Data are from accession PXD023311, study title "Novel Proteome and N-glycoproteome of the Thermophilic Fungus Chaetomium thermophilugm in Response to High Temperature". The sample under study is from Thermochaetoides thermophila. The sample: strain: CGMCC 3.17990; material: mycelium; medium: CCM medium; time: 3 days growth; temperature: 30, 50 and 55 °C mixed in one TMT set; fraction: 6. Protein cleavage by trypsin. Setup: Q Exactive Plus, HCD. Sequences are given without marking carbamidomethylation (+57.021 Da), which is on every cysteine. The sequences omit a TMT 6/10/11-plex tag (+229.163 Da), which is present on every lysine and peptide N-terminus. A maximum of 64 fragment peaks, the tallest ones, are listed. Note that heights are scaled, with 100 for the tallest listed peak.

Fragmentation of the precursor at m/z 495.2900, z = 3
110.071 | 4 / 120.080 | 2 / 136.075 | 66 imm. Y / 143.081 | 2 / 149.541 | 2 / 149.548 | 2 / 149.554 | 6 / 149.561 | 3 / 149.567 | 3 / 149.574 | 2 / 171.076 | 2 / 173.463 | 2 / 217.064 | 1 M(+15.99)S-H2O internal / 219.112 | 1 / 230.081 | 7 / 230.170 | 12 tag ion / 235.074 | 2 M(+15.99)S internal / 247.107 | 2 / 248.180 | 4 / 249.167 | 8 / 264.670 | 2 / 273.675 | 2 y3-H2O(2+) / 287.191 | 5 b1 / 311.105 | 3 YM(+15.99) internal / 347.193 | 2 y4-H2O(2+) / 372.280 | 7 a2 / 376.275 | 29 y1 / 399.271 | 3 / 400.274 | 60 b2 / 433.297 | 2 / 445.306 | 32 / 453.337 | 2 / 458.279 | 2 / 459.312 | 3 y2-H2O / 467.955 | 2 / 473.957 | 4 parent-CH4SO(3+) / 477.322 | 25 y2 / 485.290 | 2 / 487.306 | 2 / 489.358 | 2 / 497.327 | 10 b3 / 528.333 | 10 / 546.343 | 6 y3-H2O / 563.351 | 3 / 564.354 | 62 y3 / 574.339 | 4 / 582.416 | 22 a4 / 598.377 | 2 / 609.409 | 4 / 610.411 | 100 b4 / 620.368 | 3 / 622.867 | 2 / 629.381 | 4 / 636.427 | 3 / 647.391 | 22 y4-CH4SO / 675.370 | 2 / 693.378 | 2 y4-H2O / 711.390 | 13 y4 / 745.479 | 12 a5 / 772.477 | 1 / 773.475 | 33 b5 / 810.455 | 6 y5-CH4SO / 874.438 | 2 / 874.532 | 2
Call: GLPLYM(+15.99)STK, probability 99%
PTMs: oxidation on M6
Molecular formula: C62[13C]8H116N12[15N]2O18S
Monoisotopic mass: 1482.8522 Da
Error: -2.7 ppm
Share of listed intensity explained: 78%
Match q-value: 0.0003
Order not fixed by the main ion series: none